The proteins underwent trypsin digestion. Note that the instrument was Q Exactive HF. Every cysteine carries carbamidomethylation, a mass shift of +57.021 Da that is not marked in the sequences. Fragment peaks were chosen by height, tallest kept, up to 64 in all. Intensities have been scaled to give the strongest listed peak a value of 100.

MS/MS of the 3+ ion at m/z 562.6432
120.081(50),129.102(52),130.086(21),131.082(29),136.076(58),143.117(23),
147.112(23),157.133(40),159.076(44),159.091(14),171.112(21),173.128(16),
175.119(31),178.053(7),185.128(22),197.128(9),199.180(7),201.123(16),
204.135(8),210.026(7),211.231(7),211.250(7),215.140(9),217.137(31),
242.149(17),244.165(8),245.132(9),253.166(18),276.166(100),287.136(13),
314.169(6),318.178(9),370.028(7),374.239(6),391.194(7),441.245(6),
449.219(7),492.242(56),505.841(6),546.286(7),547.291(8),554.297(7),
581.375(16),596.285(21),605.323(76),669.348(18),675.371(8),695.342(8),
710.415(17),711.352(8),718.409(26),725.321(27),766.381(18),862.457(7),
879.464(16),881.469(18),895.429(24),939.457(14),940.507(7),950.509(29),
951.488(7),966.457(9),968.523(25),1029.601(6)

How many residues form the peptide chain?
Its length is 15 residues.

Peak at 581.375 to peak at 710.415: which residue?
Taking the difference yields 129.040, in agreement with glutamate (E), residue mass 129.043.

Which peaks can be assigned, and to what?
ion	m/z
y1	175.119
y2	276.166
y3	391.194
y4	492.242
y5	605.323
y6	718.409
y8	862.457
b5	581.375
b6	710.415
b8 2+	441.245
b9	968.523
b2-NH3	253.166
b9-H2O	950.509
b9-NH3	951.488

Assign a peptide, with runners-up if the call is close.
IRPTLENGSIITDTR
Conf.: 99%

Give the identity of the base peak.
The identity of the m/z 276.166 peak is y2: the last 2 residues (TR), charge 1+.

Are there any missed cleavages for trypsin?
No missed sites.